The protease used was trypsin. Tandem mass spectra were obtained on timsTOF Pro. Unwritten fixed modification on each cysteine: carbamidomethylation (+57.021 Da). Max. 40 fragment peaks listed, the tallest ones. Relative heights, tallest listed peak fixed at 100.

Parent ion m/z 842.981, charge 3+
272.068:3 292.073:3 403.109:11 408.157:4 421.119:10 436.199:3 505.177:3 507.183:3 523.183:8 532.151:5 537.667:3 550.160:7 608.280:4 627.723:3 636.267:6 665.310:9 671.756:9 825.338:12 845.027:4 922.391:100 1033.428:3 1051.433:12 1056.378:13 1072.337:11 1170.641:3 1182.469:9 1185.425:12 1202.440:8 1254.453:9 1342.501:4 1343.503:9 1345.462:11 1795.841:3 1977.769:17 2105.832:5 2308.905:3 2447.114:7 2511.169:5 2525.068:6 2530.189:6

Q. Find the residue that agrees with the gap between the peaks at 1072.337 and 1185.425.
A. The spacing comes out at 113.088. That corresponds to leucine or isoleucine (L/I), residue mass 113.084.

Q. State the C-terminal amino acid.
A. Lysine, K.

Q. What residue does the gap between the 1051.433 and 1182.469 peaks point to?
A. The interval measures 131.036 and matches methionine (M), residue mass 131.040.

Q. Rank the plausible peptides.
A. ECMEPYM[+15.9949]DLCMEPCTQDSSK
Chance of being right: 99%
Not ruled out: -

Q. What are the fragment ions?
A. 436.199 (y4), 665.310 (y6), 825.338 (y7), 922.391 (y8), 1051.433 (y9), 1182.469 (y10), 1342.501 (y11), 671.756 (y11++), 1977.769 (y16), 421.119 (b3), 550.160 (b4), 1072.337 (b8), 1185.425 (b9), 1345.462 (b10), 1033.428 (y9-H2O), 272.068 (b2-H2O), 403.109 (b3-H2O), 532.151 (b4-H2O), 408.157 (int PYM[+15.9949]), 523.183 (int PYM[+15.9949]D), 636.267 (int PYM[+15.9949]DL)

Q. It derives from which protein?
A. Uncharacterized protein (LOC118941200, A0A8K9Y122, Oncorhynchus mykiss), residues 133 to 152 (not unique: other genes encoding it, 2).

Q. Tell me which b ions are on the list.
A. b3, b4, b8, b9 and b10.

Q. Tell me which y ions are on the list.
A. y4, y6, y7, y8, y9, y10, y11 and y16.